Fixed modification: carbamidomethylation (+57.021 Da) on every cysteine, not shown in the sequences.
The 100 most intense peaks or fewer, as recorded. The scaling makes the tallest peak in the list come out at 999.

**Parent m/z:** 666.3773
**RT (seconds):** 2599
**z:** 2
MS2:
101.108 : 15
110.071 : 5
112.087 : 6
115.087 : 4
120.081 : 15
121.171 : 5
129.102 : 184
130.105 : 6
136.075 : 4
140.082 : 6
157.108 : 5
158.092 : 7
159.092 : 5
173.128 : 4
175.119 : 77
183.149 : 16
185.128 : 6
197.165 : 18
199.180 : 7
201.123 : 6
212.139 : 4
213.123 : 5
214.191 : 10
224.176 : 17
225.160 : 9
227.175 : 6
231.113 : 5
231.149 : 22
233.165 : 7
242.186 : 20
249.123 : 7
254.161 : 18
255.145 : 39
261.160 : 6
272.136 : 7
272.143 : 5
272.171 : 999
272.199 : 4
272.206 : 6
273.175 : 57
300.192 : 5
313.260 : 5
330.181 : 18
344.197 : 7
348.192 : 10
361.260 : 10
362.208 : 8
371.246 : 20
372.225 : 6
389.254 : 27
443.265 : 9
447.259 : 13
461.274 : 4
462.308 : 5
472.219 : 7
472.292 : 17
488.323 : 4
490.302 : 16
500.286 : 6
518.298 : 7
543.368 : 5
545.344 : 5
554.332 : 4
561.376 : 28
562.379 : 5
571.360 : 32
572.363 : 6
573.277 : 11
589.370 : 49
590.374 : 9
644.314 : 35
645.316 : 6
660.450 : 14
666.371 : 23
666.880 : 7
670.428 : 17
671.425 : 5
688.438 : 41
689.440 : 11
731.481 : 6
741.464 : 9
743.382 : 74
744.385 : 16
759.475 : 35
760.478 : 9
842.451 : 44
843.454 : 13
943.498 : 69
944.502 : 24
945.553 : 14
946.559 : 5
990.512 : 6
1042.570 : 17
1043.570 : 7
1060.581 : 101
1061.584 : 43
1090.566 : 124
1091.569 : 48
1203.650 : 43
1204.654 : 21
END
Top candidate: KLFTVVAWDPR - 99%
PTMs: none; Molecular formula: C64H98N16O15; Mass error: +0.2 ppm; Bonds covered: 10 of 10; From protein: Serine hydrolase BPHL (BPHL, Q86WA6); Residues: 87-97; Precursor neutral mass: 1330.740 Da
Fragment matches: y1 at 175.119 | y2 at 272.171 | y4 at 573.277 | y5 at 644.314 | y6 at 743.382 | y7 at 842.451 | y8 at 943.498 | y9 at 1090.566 | y10 at 1203.650 | b2 at 242.186 | b3 at 389.254 | b4 at 490.302 | b5 at 589.370 | b6 at 688.438 | b7 at 759.475 | b8 at 945.553 | b9 at 1060.581 | y1-H2O at 157.108 | y1-NH3 at 158.092 | y2-H2O at 254.161 | y2-NH3 at 255.145 | b2-H2O at 224.176 | b2-NH3 at 225.160 | b3-H2O at 371.246 | b3-NH3 at 372.225 | b4-H2O at 472.292 | b5-H2O at 571.360 | b6-H2O at 670.428 | b7-H2O at 741.464 | b9-H2O at 1042.570 | a1 at 101.108 | a2 at 214.191 | a3 at 361.260 | a4 at 462.308 | a5 at 561.376 | a7 at 731.481 | TV-CO internal at 173.128 | TV internal at 201.123 | FT-H2O internal at 231.113 | LF-CO internal at 233.165 | FT internal at 249.123 | LF internal at 261.160 | TVV internal at 300.192 | FTV-H2O internal at 330.181 | LFT-H2O internal at 344.197 | FTV internal at 348.192 | LFT internal at 362.208 | FTVV internal at 447.259 | LFTV internal at 461.274 | VAWD internal at 472.219 | imm(R-NH3) at 112.087 | imm(F) at 120.081 | imm(W) at 159.092 | y2 M+1 at 273.175 | a5 M+1 at 562.379 | b5-H2O M+1 at 572.363 | b5 M+1 at 590.374 | y5 M+1 at 645.316 | b6-H2O M+1 at 671.425 | b6 M+1 at 689.440 | y6 M+1 at 744.385 | b7 M+1 at 760.478 | y7 M+1 at 843.454 | y8 M+1 at 944.502 | b8 M+1 at 946.559 | b9-H2O M+1 at 1043.570 | b9 M+1 at 1061.584 | y9 M+1 at 1091.569 | y10 M+1 at 1204.654

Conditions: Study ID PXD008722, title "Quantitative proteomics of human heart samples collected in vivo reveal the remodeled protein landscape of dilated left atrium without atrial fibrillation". The sample was prepared from Homo sapiens. Sample details: material: right atrium biopsy; clinical group: mitral valve regurgitation; fraction: 6. Proteins were proteolysed with trypsin. Fragmentation: HCD; instrument: Q Exactive.